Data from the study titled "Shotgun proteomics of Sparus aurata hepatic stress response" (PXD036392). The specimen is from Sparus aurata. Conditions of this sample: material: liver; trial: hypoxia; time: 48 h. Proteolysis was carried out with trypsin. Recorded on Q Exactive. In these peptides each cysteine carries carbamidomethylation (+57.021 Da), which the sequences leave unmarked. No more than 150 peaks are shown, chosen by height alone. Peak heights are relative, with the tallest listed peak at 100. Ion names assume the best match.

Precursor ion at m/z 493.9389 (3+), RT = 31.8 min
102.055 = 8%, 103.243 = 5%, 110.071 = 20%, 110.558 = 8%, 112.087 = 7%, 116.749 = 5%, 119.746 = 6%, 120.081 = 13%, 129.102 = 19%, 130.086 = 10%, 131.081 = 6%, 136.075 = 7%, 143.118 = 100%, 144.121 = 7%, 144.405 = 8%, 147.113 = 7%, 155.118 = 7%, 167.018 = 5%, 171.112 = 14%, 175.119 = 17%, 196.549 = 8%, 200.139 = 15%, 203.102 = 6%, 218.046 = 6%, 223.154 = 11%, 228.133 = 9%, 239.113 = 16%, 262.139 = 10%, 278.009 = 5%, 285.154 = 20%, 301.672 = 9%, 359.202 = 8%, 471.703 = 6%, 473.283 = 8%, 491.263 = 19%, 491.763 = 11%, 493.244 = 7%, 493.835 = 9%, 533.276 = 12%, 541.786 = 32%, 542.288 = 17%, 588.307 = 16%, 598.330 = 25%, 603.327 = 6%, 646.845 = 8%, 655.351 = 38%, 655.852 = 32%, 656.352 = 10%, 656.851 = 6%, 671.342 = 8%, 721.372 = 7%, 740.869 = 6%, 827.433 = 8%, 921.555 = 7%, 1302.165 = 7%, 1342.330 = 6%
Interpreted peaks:
102.055 immonium E
110.071 immonium H
112.087 immonium R-17
143.118 a2
144.121 a2 iso1
171.112 b2
175.119 y1
200.139 int. IN-28
228.133 int. IN
239.113 int. TH
285.154 b3
301.672 y5(2+)
359.202 y3
491.263 y8(2+)
491.763 y8(2+) iso1
533.276 y9-17(2+)
541.786 y9(2+)
542.288 y9(2+) iso1
598.330 y10(2+)
655.351 y11(2+)
655.852 y11(2+) iso1
656.352 y11(2+) iso2
656.851 y11(2+) iso3
827.433 y7-17
Candidates, best first:
* GINLTHIESRPSR [high, 99%]
Chemical formula: C62H106N22O20; Error: -0.3 ppm; Matched intensity: 64%; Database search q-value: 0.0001; Organism: Sparus aurata; Precursor neutral mass: 1478.795 Da